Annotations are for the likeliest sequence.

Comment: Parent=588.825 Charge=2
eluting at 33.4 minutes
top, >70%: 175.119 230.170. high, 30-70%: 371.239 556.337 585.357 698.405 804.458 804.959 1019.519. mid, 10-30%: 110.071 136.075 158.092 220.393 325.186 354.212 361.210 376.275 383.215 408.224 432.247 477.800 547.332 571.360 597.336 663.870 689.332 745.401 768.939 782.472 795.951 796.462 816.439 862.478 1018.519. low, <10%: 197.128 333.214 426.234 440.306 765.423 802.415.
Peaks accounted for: 158.09 [y1-NH3]; 175.12 [y1]; 230.17 [intact tag]; 333.21 [a1]; 361.21 [b1]; 432.25 [b2]; 689.33 [b4]; 745.40 [y6]; 802.42 [b5]; 816.44 [y7]
Peptide: [+229.1629]-MAPC[+57.0215]ISLR
Reliability: near certain
Formula: C47[13C]4H90N13[15N]O13S2
Theoretical neutral mass: 1175.6358 Da
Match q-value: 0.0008
Neutral mass: 1175.635 Da

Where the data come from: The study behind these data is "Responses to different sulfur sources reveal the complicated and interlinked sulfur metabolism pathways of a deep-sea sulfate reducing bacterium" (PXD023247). Sample organism: Oceanidesulfovibrio marinus. Digestion protease: trypsin. Acquisition: HCD on Q Exactive Plus.